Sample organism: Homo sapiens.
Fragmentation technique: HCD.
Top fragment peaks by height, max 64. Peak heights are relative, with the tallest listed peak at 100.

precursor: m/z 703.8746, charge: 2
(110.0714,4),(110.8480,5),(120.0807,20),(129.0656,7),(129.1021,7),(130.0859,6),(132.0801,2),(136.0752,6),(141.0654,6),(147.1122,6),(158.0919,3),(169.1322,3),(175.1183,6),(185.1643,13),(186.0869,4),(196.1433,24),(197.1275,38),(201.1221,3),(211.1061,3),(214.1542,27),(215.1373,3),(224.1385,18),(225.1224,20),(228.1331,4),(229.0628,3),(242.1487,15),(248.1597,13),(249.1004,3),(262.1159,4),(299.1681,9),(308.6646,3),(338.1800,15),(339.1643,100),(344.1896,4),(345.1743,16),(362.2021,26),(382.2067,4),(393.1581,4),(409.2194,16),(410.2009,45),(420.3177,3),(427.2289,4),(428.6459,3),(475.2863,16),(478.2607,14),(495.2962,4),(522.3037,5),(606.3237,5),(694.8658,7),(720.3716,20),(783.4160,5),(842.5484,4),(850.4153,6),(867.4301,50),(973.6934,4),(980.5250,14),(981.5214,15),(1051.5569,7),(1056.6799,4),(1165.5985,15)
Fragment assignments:
- imm(F), 120.0807
- y1-H2O, 129.1021
- y1-NH3, 130.0859
- y1, 147.1122
- internal NA-CO, 158.0919
- internal NA, 186.0869
- a2, 214.1542
- b2-H2O, 224.1385
- b2-NH3, 225.1224
- internal LN, 228.1331
- b2, 242.1487
- y2, 248.1597
- internal FN, 262.1159
- internal LNA, 299.1681
- b3-H2O, 338.1800
- b3-NH3, 339.1643
- y3-H2O, 344.1896
- y3-NH3, 345.1743
- y3, 362.2021
- internal FNM, 393.1581
- b4-H2O, 409.2194
- b4-NH3, 410.2009
- b4, 427.2289
- y4, 475.2863
- b5-H2O, 522.3037
- y5, 606.3237
- parent-H2O^2, 694.8658
- y6, 720.3716
- b7-H2O, 783.4160
- y7-NH3, 850.4153
- y7, 867.4301
- y8, 980.5250
- y8+i, 981.5214
- y9, 1051.5569
- y10, 1165.5985
Putative peptide: QLNAIFNMLNTK, 99%
Molecular formula: C62H103N17O18S
Explained intensity: 76%
Protein's organism: Homo sapiens
Measured neutral mass: 1405.735 Da
Order taken from the database: Q1-L2